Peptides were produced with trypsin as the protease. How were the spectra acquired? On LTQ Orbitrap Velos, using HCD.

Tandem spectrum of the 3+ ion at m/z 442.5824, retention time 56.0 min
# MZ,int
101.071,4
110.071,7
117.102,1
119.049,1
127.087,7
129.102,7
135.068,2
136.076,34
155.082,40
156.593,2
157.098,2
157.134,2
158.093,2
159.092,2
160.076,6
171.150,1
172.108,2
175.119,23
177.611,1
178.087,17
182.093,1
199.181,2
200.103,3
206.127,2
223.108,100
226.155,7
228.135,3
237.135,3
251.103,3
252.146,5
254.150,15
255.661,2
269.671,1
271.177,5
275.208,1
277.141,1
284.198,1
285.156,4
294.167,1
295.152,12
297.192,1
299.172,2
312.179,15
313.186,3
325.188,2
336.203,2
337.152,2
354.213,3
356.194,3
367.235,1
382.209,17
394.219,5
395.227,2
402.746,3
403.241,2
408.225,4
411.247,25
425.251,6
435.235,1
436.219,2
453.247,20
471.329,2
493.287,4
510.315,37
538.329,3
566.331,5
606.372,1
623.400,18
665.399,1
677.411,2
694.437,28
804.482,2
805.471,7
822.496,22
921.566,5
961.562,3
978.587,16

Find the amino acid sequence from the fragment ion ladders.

The uncharged mass of the precursor at m/z 442.5824 (3+) is 1324.725 Da.

Reading the y ions from the C-terminus, with water plus a proton (19.018) as the start:
y1 175.119: +156.101 = R
y2 312.179: +137.060 = H
y3 411.247: +99.068 = V
y4 510.315: +99.068 = V
y5 623.400: +113.085 = L/I
y6 694.437: +71.037 = A
y7 822.496: +128.059 = Q
y8 921.566: +99.070 = V
y9 978.587: +57.021 = G
Taking the last y ion from MH+ leaves 347.15 = residues left unassigned

That gives [347.15]GVQALVVHR; these steps do not settle the rest. Mass does not tell L from I, so L stands for either.

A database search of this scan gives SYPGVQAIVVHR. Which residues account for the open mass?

347.15 Da is SYP, whose residues add up to 347.148.
Whole peptide: calculated 1324.725 Da, measured 1324.725.

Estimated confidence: 0.99
Peak annotations: 223.108 [a2+]; 155.082 [internal-PG]; 510.315 [y4+]; 136.076 [immonium Y]; 694.437 [y6+]; 411.247 [y3+]; 175.119 [y1+]; 822.496 [y7+]; 453.247 [internal-PGVQA]; 623.400 [y5+]; 382.209 [internal-PGVQ]; 978.587 [y9+]; 312.179 [y2+]; 254.150 [internal-PGV]; 295.152 [y2-NH3+]; 129.102 [internal-GV-CO]; 805.471 [y7-NH3+]; 110.071 [immonium H]; 127.087 [internal-PG-CO]; 921.566 [y8+]; 394.219 [y3-NH3+]; 566.331 [internal-PGVQAI]; 285.156 [internal-GVQ]; 101.071 [immonium Q]; 493.287 [y4-NH3+]; 200.103 [internal-QA]; 251.103 [b2+]; 356.194 [internal-GVQA]; 228.135 [internal-VQ]; 313.186 [internal-QAI]; 237.135 [internal-VH]; 961.562 [y9-NH3+]; 403.241 [y7-NH3++]; 157.098 [internal-GV]; 336.203 [internal-VVH]; 172.108 [internal-QA-CO]; 677.411 [y6-NH3+]; 158.093 [y1-NH3+]; 255.661 [y4++]; 206.127 [y3++]; 156.593 [y2++]; 299.172 [internal-VQA]; 606.372 [y5-NH3+]; 284.198 [internal-AIV]; 294.167 [y2-H2O+]